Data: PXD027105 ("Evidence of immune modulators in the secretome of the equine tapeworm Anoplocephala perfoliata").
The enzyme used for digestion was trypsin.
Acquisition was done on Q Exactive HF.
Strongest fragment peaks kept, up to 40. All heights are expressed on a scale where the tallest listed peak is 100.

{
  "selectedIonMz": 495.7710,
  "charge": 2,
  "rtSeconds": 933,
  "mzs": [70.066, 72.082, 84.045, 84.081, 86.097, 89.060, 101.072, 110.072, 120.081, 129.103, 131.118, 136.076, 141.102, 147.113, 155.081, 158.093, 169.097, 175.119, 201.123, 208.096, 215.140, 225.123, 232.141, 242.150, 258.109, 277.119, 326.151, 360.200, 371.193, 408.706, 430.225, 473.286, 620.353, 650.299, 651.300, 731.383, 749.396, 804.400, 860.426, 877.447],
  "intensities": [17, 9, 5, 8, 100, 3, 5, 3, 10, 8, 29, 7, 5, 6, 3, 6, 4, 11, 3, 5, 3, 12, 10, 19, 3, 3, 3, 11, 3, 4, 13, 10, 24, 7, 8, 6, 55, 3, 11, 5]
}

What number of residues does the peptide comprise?
Residue count: 8.

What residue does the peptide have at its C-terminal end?
Residue: arginine (R).

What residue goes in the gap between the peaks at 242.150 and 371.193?
The gap is 129.043, which matches glutamate (E), residue mass 129.043.

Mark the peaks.
84.045 E-H2O immonium | 86.097 L/I immonium | 101.072 Q immonium | 120.081 F immonium | 158.093 y1-NH3 | 175.119 y1 | 225.123 b2-NH3 | 232.141 y2 | 242.150 b2 | 258.109 int. QE | 277.119 int. EF | 360.200 y3 | 371.193 b3 | 430.225 y7-H2O 2+ | 473.286 y4 | 620.353 y5 | 731.383 y6-H2O | 749.396 y6 | 860.426 y7-NH3 | 877.447 y7

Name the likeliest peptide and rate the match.
LQEFLQGR
How sure: very strong
Competing matches: nothing close

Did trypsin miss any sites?
No.

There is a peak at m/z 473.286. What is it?
The ion at m/z 473.286 is y4, corresponding to the last 4 residues (LQGR), charge 1+.